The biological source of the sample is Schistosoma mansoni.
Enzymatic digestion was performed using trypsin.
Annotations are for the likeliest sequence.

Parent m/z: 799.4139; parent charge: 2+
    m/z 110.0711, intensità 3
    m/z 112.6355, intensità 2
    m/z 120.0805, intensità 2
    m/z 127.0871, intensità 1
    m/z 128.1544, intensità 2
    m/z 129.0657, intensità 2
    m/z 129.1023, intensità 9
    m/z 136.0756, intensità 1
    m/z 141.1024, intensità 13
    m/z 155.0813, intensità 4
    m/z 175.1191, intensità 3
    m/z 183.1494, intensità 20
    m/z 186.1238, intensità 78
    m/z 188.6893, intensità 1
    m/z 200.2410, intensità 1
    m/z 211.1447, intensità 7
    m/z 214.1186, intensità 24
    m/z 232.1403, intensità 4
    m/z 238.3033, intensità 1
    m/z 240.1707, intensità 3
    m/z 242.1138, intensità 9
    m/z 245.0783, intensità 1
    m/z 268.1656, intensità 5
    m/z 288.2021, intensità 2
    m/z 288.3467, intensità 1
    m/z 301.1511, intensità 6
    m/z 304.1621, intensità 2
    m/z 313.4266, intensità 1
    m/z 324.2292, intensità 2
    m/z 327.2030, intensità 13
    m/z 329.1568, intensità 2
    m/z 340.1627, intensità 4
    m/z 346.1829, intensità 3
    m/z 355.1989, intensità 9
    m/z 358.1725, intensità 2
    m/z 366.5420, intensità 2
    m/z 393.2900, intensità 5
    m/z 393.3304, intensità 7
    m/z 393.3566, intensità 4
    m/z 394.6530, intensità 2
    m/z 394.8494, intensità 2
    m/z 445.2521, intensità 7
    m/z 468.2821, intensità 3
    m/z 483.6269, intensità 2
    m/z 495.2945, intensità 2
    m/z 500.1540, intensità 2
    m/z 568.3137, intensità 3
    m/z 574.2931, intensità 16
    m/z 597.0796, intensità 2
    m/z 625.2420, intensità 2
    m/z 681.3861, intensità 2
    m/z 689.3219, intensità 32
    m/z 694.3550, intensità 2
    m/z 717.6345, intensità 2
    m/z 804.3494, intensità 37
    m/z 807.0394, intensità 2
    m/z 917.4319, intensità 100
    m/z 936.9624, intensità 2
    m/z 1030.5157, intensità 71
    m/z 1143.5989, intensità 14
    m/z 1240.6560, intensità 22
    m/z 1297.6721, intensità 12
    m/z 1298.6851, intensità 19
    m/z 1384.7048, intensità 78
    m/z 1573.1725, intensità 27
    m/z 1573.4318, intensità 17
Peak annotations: 917.4319 [y8+] | 1384.7048 [y13+] | 186.1238 [a2+] | 1030.5157 [y9+] | 804.3494 [y7+] | 689.3219 [y6+] | 214.1186 [b2+] | 1240.6560 [y11+] | 183.1494 [internal-PI-CO] | 1298.6851 [y12+ M+1] | 574.2931 [y5+] | 1143.5989 [y10+] | 1297.6721 [y12+] | 355.1989 [internal-SGPI] | 242.1138 [internal-SGP] | 211.1447 [internal-PI] | 445.2521 [y4+] | 301.1511 [b3+] | 268.1656 [internal-GPI] | 155.0813 [internal-GP] | 232.1403 [y2+] | 340.1627 [b4-H2O+] | 346.1829 [y3+] | 175.1191 [y1+] | 568.3137 [b6+] | 358.1725 [b4+] | 324.2292 [internal-PII] | 681.3861 [b7+] | 329.1568 [y3-NH3+] | 127.0871 [internal-GP-CO] | 245.0783 [internal-DE]
First choice: [+57.0215]-GVSGPIILDDEVNGR
P(correct): 70%